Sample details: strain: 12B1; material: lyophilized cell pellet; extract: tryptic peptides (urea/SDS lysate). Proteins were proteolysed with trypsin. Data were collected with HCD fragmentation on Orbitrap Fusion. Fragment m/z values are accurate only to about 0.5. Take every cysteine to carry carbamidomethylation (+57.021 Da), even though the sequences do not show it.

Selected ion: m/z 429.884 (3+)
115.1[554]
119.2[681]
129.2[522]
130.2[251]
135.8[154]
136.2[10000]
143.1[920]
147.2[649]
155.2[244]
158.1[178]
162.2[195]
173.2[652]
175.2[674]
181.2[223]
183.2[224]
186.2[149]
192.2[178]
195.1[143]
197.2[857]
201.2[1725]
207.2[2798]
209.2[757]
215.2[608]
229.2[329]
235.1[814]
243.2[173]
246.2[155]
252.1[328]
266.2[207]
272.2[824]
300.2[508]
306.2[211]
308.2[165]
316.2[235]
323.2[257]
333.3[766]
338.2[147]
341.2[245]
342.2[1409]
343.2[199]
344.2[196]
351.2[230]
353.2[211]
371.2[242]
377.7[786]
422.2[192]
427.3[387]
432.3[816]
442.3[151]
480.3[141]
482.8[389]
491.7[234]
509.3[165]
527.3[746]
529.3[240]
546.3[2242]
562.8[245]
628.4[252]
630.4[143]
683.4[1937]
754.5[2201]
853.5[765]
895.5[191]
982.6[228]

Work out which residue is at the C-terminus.
Arginine (R).

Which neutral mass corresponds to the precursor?
Mass (neutral) 1286.630 Da, computed as (m/z − 1.00728) × 3.

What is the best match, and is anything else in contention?
#1 YAAEVAHNVSAR (99%)

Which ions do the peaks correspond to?
  136.2 immonium Y
  175.2 y1
  207.2 a2
  229.2 y2-NH3
  235.1 b2
  306.2 b3
  316.2 y3-NH3
  342.2 y6 2+
  377.7 y7 2+
  427.3 y8 2+
  432.3 y4
  482.8 y9-H2O 2+
  491.7 y9 2+
  527.3 y10 2+
  529.3 y5-NH3
  546.3 y5
  562.8 y11 2+
  683.4 y6
  754.5 y7
  853.5 y8
  982.6 y9

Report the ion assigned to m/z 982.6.
m/z 982.6 is due to y9, that is, the last 9 residues (EVAHNVSAR), charge 1+.

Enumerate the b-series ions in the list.
b2 and b3.

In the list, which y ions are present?
y1, y4, y5, y6, y7, y8, y9, y10 and y11.